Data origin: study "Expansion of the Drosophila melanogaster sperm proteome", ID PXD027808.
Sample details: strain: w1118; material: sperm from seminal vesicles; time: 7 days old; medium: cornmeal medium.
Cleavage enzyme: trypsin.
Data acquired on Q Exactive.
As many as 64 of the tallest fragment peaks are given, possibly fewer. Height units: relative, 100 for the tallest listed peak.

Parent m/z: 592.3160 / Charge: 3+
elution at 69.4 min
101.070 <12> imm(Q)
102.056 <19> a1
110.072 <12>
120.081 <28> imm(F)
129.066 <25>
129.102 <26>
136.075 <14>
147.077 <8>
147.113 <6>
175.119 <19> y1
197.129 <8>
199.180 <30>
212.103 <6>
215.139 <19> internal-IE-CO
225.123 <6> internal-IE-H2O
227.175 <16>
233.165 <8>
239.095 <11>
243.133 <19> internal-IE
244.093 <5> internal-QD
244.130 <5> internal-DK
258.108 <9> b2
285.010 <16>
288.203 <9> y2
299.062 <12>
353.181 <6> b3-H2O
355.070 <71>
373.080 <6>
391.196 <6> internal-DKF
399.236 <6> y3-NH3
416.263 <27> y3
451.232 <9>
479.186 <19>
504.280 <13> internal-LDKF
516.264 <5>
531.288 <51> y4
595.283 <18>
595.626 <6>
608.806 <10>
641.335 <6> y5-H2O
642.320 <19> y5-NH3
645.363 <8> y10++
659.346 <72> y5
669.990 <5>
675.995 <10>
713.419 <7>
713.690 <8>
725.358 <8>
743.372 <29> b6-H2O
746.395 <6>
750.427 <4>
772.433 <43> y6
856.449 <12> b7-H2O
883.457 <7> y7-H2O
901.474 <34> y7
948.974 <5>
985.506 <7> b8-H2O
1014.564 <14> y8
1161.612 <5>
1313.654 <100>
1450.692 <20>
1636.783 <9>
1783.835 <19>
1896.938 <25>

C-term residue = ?
That is arginine (R).

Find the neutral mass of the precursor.
In daltons, 1773.926, from (m/z − 1.00728) × 3.

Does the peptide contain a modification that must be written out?
No.

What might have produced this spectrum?
EQLDKFIELQDQIR - confident, 99%